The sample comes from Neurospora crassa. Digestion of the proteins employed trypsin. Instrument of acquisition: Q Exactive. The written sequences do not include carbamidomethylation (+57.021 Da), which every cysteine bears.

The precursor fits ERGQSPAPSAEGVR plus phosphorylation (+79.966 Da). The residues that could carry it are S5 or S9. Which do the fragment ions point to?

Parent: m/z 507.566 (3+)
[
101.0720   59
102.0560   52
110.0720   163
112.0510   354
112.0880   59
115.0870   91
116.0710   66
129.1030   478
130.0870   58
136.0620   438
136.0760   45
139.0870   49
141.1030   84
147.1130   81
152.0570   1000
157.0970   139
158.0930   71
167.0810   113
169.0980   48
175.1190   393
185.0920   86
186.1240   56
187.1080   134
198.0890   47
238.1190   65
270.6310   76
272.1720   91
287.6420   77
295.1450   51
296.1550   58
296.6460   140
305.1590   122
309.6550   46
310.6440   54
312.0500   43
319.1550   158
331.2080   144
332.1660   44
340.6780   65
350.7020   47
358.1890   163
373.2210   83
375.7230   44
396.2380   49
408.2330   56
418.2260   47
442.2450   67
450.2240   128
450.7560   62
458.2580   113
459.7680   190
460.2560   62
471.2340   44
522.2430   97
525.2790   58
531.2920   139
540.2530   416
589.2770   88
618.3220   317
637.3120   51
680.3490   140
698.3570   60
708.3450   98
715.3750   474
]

The modified residue is S5: ERGQS[Phospho]PAPSAEGVR. Judged by y7++ at 358.1890, y6 at 618.3220 and y7 at 715.3750, the fit is to S5 and not to S9.

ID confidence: almost certain
Ion assignments:
101.07,imm Q
102.06,a1
112.09,imm R-NH3
158.09,y1-NH3
175.12,y1
270.63,b5-H3PO4++
319.16,b6-H3PO4++
331.21,y3
358.19,y7++
442.25,y4-H2O
460.26,y4
471.23,b4
531.29,y5
540.25,b5-H3PO4
618.32,y6
637.31,b6-H3PO4
698.36,y7-NH3
708.35,b7-H3PO4
715.38,y7